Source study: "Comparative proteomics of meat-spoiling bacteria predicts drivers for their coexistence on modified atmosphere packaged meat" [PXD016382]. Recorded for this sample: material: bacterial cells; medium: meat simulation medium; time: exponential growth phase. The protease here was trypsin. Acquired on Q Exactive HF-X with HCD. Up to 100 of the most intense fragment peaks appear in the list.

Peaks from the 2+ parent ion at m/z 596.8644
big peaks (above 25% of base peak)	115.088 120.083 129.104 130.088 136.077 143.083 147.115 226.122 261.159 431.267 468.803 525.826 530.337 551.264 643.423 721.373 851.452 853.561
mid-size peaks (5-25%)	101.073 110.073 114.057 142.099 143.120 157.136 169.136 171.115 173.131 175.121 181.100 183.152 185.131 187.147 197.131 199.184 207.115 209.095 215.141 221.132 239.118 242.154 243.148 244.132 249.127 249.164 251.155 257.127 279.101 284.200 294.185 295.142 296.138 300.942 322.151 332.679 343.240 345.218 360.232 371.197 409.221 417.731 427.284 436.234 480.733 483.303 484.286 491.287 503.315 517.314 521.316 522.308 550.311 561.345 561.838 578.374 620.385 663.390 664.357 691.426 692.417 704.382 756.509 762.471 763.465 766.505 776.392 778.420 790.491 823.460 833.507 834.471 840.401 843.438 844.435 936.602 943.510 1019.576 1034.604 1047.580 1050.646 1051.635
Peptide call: AANT(-h2o)PIIVAVNK (strong)
Molecular formula: C54H93N15O15; Monoisotopic mass: 1191.6976 Da; Precursor mass error: +14.0 ppm; Cleavages seen: 11 of 11; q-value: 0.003; Precursor neutral mass: 1191.714 Da; Order not fixed by the main ion series: none
Annotated peaks: 525.83 y10^2; 129.10 y1-18; 261.16 y2; 147.12 y1; 643.42 y6; 468.80 y9^2; 115.09 a2; 530.34 y5; 431.27 y4; 143.08 b2; 130.09 y1-17; 853.56 y8; 756.51 y7; 244.13 y2-17; 360.23 y3; 427.28 y8^2; 1050.65 y10; 833.51 b9; 294.19 internal-T(-h2o)PI; 561.35 y11^2; 550.31 b6; 517.31 y10-17^2; 284.20 internal-IVA; 663.39 b7; 257.13 b3; 322.15 b4-18; 295.14 internal-NT(-h2o)P; 522.31 a6; 243.15 y2-18; 239.12 b3-18; 936.60 y9